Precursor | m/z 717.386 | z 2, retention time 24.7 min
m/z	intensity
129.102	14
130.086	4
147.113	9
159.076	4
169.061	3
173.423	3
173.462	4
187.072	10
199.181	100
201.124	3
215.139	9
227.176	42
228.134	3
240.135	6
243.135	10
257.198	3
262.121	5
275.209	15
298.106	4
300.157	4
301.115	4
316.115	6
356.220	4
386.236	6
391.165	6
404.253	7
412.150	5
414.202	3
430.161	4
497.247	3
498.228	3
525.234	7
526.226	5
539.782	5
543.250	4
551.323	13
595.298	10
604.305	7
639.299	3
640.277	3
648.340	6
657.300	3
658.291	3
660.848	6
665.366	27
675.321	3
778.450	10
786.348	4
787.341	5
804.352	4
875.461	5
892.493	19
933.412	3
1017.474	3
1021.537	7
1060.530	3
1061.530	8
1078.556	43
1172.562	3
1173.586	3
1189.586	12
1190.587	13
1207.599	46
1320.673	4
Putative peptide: LLEGENINFEKK
Confidence: 99%
Competing matches: n/a
Calculated mass: 1432.7562 Da
Share of listed intensity explained: 86%
Cleavages seen: 11 of 11
Source protein: DNA polymerase III, beta subunit (dnaN, D5RAM5)
Organism: Fusobacterium nucleatum
Residues the ladder does not order: none
Peaks accounted for:
129.102	14	y1-H2O
130.086	4	y1-NH3
147.113	9	y1
159.076	4	int. EG-CO
169.061	3	int. EG-H2O
173.423	3	none
173.462	4	none
187.072	10	int. EG
199.181	100	a2
201.124	3	none
215.139	9	int. LE-CO
227.176	42	b2
228.134	3	int. NI
240.135	6	none
243.135	10	int. LE
257.198	3	y2-H2O
262.121	5	int. NF
275.209	15	y2
298.106	4	int. EGE-H2O
300.157	4	int. LEG
301.115	4	int. GEN
316.115	6	int. EGE
356.220	4	b3
386.236	6	none
391.165	6	int. NFE
404.253	7	y3
412.150	5	none
414.202	3	int. GENI
430.161	4	int. EGEN
497.247	3	none
498.228	3	none
525.234	7	none
526.226	5	none
539.782	5	y9^2
543.250	4	none
551.323	13	y4
595.298	10	y10-H2O^2
604.305	7	y10^2
639.299	3	b6-NH3
640.277	3	none
648.340	6	y5-NH3
657.300	3	none
658.291	3	none
660.848	6	y11^2
665.366	27	y5
675.321	3	none
778.450	10	y6
786.348	4	none
787.341	5	none
804.352	4	none
875.461	5	y7-NH3
892.493	19	y7
933.412	3	none
1017.474	3	none
1021.537	7	y8
1060.530	3	none
1061.530	8	y9-NH3
1078.556	43	y9
1172.562	3	none
1173.586	3	none
1189.586	12	y10-H2O
1190.587	13	y10-NH3
1207.599	46	y10
1320.673	4	y11

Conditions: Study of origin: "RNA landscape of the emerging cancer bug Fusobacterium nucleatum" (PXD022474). Derived from Fusobacterium nucleatum subsp. nucleatum ATCC 23726. Conditions of this sample: strain: ATCC 23726. The sample was digested using trypsin. Instrument = Orbitrap Fusion; fragmentation = HCD.